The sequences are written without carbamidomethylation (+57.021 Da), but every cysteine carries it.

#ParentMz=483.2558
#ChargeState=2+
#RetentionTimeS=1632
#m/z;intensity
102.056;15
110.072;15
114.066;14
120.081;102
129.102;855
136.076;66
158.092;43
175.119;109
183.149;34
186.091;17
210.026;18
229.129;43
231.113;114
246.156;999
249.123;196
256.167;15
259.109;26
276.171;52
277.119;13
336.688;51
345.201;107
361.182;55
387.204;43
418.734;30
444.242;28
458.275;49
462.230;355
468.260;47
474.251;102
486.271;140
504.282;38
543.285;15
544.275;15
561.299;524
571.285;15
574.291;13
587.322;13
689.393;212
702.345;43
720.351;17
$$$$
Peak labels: 175.119 [y1], 246.156 [y2], 361.182 [y3], 462.230 [y4], 561.299 [y5], 689.393 [y6], 345.201 [y6^2], 418.734 [y7^2], 277.119 [b2], 504.282 [b4], 720.351 [b6], 158.092 [y1-NH3], 229.129 [y2-NH3], 543.285 [y5-H2O], 544.275 [y5-NH3], 336.688 [y6-NH3^2], 259.109 [b2-H2O], 387.204 [b3-H2O], 486.271 [b4-H2O], 587.322 [b5-H2O], 702.345 [b6-H2O], 102.056 [a1], 249.123 [a2], 474.251 [parent-H2O^2], 276.171 [int(FK)], 444.242 [int(KVTD)], 120.081 [immonium F]
Likeliest peptide: EFKVTDAR
Posterior probability: 99%
Not ruled out: none found
Chemical formula: C42H68N12O14; Calculated monoisotopic mass: 964.4978 Da; Precursor mass error: -0.8 ppm; Backbone bonds with an ion: 7 of 7; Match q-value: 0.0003; Observed mass: 964.497 Da; Residues the ladder does not order: none

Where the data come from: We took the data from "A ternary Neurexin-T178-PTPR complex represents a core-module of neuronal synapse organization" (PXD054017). Organisms in this study: Mus musculus and Rattus norvegicus. Digested with trypsin.